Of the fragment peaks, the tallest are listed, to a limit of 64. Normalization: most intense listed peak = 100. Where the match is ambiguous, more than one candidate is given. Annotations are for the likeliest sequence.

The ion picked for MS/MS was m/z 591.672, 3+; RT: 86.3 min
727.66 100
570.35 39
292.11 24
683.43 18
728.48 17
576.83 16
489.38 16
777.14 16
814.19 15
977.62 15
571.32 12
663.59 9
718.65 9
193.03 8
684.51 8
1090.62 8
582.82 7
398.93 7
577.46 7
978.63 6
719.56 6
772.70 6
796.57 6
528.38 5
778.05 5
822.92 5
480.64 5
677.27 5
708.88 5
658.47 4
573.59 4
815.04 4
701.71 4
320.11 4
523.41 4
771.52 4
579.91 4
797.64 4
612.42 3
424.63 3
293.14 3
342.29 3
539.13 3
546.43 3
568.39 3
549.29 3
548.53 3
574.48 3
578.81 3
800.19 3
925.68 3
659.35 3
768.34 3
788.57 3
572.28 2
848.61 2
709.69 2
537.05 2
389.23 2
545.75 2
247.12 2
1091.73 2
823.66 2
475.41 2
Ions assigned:
  193.03 a1
  292.11 a2
  320.11 b2
  398.93 y7^2
  489.38 b8^2
  545.75 b9^2
  570.35 y5
  571.32 y5+i
  612.42 y11^2
  683.43 y6
  684.51 y6+i
  708.88 b12^2
  718.65 y13-H2O^2
  727.66 y13^2
  777.14 y14^2
  796.57 y7
  797.64 y7+i
  814.19 b14^2
  925.68 y8
  977.62 b8
  1090.62 b9
  1091.73 b9+i
Best candidate: (cam)-YVTERAAELLGRPLK
How sure: leaning
Measured neutral mass: 1771.994 Da

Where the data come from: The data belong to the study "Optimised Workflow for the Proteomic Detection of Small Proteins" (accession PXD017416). organism=Bacillus subtilis subsp. subtilis str. 168. Recorded for this sample: strain: 168 trp+; material: cells; extract: Lys-C digest; method: LTQ Orbitrap Elite, CID. MS/MS fragmentation: CID. Fragments were measured at unit resolution, so match them within 0.5 m/z.